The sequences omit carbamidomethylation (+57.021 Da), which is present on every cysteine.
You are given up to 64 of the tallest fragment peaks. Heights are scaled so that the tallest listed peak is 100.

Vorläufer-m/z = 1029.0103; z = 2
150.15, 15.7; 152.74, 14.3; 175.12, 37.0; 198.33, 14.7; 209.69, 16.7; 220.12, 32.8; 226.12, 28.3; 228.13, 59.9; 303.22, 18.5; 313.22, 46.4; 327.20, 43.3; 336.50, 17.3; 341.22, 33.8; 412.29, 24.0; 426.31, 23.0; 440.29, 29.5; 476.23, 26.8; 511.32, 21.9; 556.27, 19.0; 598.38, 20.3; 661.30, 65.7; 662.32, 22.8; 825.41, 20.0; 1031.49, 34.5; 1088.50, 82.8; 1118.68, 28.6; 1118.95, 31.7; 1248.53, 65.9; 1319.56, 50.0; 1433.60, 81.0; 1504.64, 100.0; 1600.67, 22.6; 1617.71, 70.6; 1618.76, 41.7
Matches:
#1 LGGIVLANACGPCIGQWDR - firm
Modifications: only the fixed ones
Elemental formula: C88H141N27O26S2
Monoisotopic mass: 2055.9983 Da
Mass error: +3.8 ppm
Protein match: Aconitate hydratase, mitochondrial (ACO2, Q99798)
Residues: 439-457
Species: Homo sapiens
Fragment assignments:
150.15, 15.7 (n/a); 152.74, 14.3 (n/a); 175.12, 37.0 (y1); 198.33, 14.7 (n/a); 209.69, 16.7 (n/a); 220.12, 32.8 (n/a); 226.12, 28.3 (n/a); 228.13, 59.9 (b3); 303.22, 18.5 (n/a); 313.22, 46.4 (a4); 327.20, 43.3 (internal GGIV); 336.50, 17.3 (n/a); 341.22, 33.8 (b4); 412.29, 24.0 (a5); 426.31, 23.0 (n/a); 440.29, 29.5 (b5); 476.23, 26.8 (y3); 511.32, 21.9 (n/a); 556.27, 19.0 (n/a); 598.38, 20.3 (n/a); 661.30, 65.7 (y5); 662.32, 22.8 (n/a); 825.41, 20.0 (n/a); 1031.49, 34.5 (y8); 1088.50, 82.8 (y9); 1118.68, 28.6 (n/a); 1118.95, 31.7 (n/a); 1248.53, 65.9 (y10); 1319.56, 50.0 (y11); 1433.60, 81.0 (y12); 1504.64, 100.0 (y13); 1600.67, 22.6 (n/a); 1617.71, 70.6 (y14); 1618.76, 41.7 (n/a)

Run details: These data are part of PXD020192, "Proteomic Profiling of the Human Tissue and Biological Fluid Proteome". The analysed material came from Homo sapiens. Experimental condition: material: medulla oblongata; clinical group: normal. The sample was digested using trypsin. Spectra from Q Exactive HF, fragmentation method HCD.